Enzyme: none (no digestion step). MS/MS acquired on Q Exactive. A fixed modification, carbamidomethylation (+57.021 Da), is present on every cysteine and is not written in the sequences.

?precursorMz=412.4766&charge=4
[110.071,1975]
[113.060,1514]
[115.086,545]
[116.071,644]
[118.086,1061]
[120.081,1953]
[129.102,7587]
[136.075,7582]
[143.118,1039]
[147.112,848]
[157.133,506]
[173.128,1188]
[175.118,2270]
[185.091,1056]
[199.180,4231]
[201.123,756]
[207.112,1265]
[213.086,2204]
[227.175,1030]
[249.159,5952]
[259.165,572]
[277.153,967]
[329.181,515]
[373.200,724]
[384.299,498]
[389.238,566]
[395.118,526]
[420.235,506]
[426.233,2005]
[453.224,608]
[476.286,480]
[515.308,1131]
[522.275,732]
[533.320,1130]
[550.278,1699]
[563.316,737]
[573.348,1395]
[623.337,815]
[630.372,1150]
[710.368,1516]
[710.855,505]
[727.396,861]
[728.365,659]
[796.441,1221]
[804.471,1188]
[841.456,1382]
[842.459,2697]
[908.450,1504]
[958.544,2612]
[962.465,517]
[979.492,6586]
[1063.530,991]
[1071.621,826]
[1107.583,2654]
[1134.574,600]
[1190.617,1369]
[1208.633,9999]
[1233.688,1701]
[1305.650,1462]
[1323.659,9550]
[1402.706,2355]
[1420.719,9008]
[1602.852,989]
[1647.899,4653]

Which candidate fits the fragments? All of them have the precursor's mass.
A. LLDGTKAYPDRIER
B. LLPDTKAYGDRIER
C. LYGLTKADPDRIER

B (LLPDTKAYGDRIER).

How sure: 99%
Fragment ions:
175.118  y1
573.348  y4
373.200  y6^2+
908.450  y7
979.492  y8
1107.583  y9
1208.633  y10
1323.659  y11
1420.719  y12
710.855  y12^2+
227.175  b2
728.365  y6-NH3
962.465  y8-NH3
1190.617  y10-H2O
1305.650  y11-H2O
1402.706  y12-H2O
199.180  a2
185.091  internal PD-CO
213.086  internal PD
136.075  immonium Y